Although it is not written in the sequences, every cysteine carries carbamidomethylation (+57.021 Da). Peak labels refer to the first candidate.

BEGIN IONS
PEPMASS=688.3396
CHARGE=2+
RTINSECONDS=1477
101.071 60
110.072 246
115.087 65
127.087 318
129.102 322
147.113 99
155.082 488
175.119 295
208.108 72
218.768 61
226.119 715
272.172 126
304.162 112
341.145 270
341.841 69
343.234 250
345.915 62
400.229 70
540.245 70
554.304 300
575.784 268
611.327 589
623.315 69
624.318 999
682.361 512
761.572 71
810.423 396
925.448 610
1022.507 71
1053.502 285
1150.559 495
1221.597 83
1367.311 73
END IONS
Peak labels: {"y1 +R": 175.12, "y2 +P": 272.17, "y4 +GA": 400.23, "y6 +PG": 554.30, "y7 +G": 611.33, "y8 +A": 682.36, "y9 +Q": 810.42, "y10 +D": 925.45, "y11 +Q": 1053.50, "y12 +P": 1150.56, "y12^2": 575.78, "y13 +A": 1221.60, "b2 +GP": 155.08, "b3 +A": 226.12, "b3-H2O": 208.11, "a2": 127.09, "internal PQD": 341.15, "internal PQDQA": 540.25, "imm(Q)": 101.07}
Interpretation: GPAPQDQAGPGGAPR [99%]
Elemental formula: C57H90N20O20
Theoretical neutral mass: 1374.6640 Da
Error: +0.5 ppm
Source protein: Putative lipid scramblase CLPTM1 (CLPTM1, O96005)
Measured neutral mass: 1374.665 Da
Residues the ladder does not order: G1-P2, P10-G11, G12-A13

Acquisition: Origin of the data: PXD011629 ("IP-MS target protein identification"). The sample: material: SDS-PAGE gel band of immunoprecipitate; treatment: immunoprecipitation with monoclonal antibody; extract: antibody pull-down, in-gel digest. The sample was digested using trypsin. Precursor fragmentation: HCD.